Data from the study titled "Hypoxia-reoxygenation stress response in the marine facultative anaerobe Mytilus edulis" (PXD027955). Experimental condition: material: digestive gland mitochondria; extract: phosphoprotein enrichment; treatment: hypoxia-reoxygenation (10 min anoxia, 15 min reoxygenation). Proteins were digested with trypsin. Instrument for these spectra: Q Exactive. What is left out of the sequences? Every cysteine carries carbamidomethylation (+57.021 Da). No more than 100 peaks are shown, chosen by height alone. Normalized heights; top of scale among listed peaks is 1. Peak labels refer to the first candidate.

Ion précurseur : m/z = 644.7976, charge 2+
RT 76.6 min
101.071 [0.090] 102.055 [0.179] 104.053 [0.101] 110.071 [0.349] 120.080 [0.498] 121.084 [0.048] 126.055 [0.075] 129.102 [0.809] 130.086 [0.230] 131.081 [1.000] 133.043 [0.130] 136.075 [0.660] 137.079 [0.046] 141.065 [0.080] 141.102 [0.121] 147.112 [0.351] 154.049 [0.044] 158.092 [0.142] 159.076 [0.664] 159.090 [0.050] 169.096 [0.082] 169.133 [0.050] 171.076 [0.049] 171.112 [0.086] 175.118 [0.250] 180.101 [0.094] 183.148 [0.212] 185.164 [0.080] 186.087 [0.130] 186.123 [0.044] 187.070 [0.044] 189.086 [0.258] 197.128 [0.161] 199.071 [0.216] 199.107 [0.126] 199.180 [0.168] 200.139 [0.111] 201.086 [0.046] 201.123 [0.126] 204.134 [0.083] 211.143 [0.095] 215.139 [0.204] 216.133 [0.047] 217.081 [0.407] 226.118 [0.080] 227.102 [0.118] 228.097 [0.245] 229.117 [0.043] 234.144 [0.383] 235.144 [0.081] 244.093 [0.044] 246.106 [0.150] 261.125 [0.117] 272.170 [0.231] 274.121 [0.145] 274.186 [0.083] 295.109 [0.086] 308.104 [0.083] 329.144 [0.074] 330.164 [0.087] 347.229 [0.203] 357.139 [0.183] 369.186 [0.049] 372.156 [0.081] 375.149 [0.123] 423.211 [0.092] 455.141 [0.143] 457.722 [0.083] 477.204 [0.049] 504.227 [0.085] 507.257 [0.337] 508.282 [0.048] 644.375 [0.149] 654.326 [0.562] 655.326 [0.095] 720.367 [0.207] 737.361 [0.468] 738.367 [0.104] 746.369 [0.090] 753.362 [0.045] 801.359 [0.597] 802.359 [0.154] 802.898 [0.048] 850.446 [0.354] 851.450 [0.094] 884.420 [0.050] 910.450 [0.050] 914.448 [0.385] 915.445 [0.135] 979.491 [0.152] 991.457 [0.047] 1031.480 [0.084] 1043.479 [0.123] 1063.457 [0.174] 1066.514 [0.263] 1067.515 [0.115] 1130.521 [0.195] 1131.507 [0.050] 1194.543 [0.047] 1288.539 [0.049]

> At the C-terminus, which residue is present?
Lysine, K.

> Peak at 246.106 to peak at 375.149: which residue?
Difference 129.043, in line with glutamate (E) (residue mass 129.043).

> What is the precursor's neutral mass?
Neutral mass = 2 × (m/z − 1.00728) = 1287.581 Da.

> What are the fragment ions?
mz,ion
102.055,Imm-E
104.053,Imm-M
120.080,Imm-F
121.084,Imm-F 13C
129.102,y1-H2O
130.086,y1-NH3
131.081,a2
133.043,Imm-C(cam)
141.065,b2-H2O
147.112,y1
159.076,b2
216.133,y2-H2O
228.097,b3-H2O
234.144,y2
246.106,b3
330.164,internal-SEI
347.229,y3
357.139,b4-H2O
375.149,b4
455.141,internal-M(ox)FC
457.722,y7++
507.257,y4
654.326,y5
655.326,y5 13C
737.361,y6-CH4SO
738.367,y6-CH4SO 13C
801.359,y6
802.359,y6 13C
850.446,y7-CH4SO
851.450,y7-CH4SO 13C
914.448,y7
915.445,y7 13C
979.491,y8-CH4SO
991.457,b9-CH4SO
1043.479,y8
1066.514,y9-CH4SO
1067.515,y9-CH4SO 13C
1130.521,y9

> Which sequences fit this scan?
SASEIM(ox)FCLSK (confidence 0.99)
Likely co-fragmented peptide: IPANEVLYSSHPDYIGR, 3+, precursor 644.33. Ions: y1 175.118, b2 211.143, y4 508.282, y6 720.367, y9 1031.480, y10 1194.543